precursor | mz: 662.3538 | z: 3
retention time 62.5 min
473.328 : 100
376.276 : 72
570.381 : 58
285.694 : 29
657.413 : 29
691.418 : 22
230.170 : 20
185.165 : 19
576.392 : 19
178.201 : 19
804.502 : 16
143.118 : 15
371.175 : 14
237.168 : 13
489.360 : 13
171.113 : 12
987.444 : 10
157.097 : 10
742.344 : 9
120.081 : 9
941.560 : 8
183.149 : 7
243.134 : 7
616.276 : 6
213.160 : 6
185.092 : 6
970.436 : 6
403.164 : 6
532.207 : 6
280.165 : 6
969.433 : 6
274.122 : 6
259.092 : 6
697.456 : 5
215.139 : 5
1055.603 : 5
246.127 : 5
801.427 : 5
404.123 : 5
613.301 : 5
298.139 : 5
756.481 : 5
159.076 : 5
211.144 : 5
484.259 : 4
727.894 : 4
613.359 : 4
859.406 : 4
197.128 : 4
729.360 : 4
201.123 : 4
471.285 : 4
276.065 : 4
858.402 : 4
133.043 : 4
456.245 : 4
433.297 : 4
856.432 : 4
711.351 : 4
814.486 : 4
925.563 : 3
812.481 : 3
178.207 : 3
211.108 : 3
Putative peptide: TGSPLC(+57.02)IEEIEVSPPK(+229.16)
Assignment confidence: very strong
Monoisotopic mass: 1984.0390 Da
Share of listed intensity explained: 67%
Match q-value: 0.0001
Protein: All-trans-retinol dehydrogenase [NAD(+)] ADH4 (Adh4, Q9QYY9)
Position in protein: 18-33
Protein's organism: Mus musculus
Assigned peaks:
473.328 : 100 y2
376.276 : 72 y1
570.381 : 58 y3
285.694 : 29 y3^2
657.413 : 29 y4
691.418 : 22 ?
230.170 : 20 whole tag
185.165 : 19 ?
576.392 : 19 ?
178.201 : 19 ?
804.502 : 16 ?
143.118 : 15 ?
371.175 : 14 internal PLC(+57.02)
237.168 : 13 y2^2
489.360 : 13 ?
171.113 : 12 ?
987.444 : 10 b9
157.097 : 10 internal SP-28
742.344 : 9 internal PLC(+57.02)IEE
120.081 : 9 ?
941.560 : 8 ?
183.149 : 7 internal PL-28
243.134 : 7 internal IE
616.276 : 6 b6
213.160 : 6 ?
185.092 : 6 internal SP
970.436 : 6 b9-18 13C
403.164 : 6 internal C(+57.02)IE
532.207 : 6 internal C(+57.02)IEE
280.165 : 6 ?
969.433 : 6 b9-18
274.122 : 6 internal LC(+57.02)
259.092 : 6 internal EE
697.456 : 5 ?
215.139 : 5 internal IE-28
1055.603 : 5 ?
246.127 : 5 internal LC(+57.02)-28
801.427 : 5 ?
404.123 : 5 ?
613.301 : 5 internal PLC(+57.02)IE
298.139 : 5 ?
756.481 : 5 y5
159.076 : 5 b2
211.144 : 5 internal PL
484.259 : 4 internal PLC(+57.02)I
727.894 : 4 ?
613.359 : 4 ?
859.406 : 4 b8 13C
197.128 : 4 ?
729.360 : 4 b7
201.123 : 4 ?
471.285 : 4 ?
276.065 : 4 ?
858.402 : 4 b8
133.043 : 4 Imm-C(cam)
456.245 : 4 b5
433.297 : 4 ?
856.432 : 4 ?
711.351 : 4 b7-18
814.486 : 4 ?
925.563 : 3 ?
812.481 : 3 ?
178.207 : 3 ?
211.108 : 3 ?

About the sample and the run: The origin of the sample is Mus musculus. The sample: run type: fraction series; material: liver; genotype: Hlcs floxed; time: 24 h fasted; tmt mix: eGFP-injected control and iCre-injected Hlcs liver knockout; fraction: 18. Enzyme used for proteolysis: trypsin. Setup: Orbitrap Fusion Lumos, HCD.